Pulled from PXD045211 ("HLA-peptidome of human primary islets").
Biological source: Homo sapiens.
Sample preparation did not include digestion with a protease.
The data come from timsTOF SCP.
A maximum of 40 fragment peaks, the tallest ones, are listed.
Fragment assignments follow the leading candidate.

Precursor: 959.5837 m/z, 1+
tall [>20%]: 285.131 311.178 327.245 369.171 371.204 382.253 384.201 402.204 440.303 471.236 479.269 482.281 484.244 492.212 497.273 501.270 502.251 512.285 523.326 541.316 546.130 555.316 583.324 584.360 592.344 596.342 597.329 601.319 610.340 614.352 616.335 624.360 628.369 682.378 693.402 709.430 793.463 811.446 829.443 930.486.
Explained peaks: 440.303 b4, 541.316 b5, 628.369 b6, 616.335 y6-H2O, 523.326 b5-H2O, 610.340 b6-H2O, 709.430 b7-H2O, 811.446 b8-NH3, 402.204 internal NTSV
Candidate sequences: {"VLINTSVTL": 0.90}
Modified residues: none; Intensity explained: 25%; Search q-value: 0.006; Precursor neutral mass: 958.576 Da; Order not shown by the fragments: V1-N4, V7-L9